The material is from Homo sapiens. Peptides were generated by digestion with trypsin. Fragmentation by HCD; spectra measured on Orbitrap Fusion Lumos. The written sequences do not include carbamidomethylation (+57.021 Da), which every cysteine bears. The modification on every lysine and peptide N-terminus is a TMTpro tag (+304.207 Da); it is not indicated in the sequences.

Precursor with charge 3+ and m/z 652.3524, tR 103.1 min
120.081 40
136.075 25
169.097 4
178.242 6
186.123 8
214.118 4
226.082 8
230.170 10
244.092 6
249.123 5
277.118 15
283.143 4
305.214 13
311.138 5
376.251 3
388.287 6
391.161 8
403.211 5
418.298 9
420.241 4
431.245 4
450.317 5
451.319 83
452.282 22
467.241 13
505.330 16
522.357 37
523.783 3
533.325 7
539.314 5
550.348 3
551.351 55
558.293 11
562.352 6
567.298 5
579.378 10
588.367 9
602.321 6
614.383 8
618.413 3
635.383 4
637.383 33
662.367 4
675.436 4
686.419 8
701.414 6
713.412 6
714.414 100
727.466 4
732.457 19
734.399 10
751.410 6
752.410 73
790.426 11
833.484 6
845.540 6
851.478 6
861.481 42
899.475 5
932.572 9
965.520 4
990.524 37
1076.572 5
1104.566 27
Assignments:
451.319 y1 +K
522.357 y2 +A
637.383 y3 +D
752.410 y4 +D
851.478 y5 +V
965.520 y6 +N
452.282 b1 +F
551.351 b2 +V
714.414 b3 +Y
861.481 b4 +F
990.524 b5 +E
1104.566 b6 +N
505.330 y2-17
734.399 y4-18
686.419 a3
833.484 a4
1076.572 a6
186.123 int NV-28
214.118 int NV
226.082 int EN-18
244.092 int EN
249.123 int FE-28
277.118 int FE
283.143 int YF-28
311.138 int YF
391.161 int FEN
120.081 Imm-F
136.075 Imm-Y
305.214 whole tag
Best hit: FVYFENVDDAK
Probability: 0.99
Theoretical neutral mass: 1954.0333 Da | Precursor mass error: +1.0 ppm | Explained intensity: 75% | Bonds covered: 10 of 10 | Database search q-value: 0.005 | Source protein: Transformer-2 protein homolog beta (TRA2B, P62995) | Protein positions: 163-173 | Species: Homo sapiens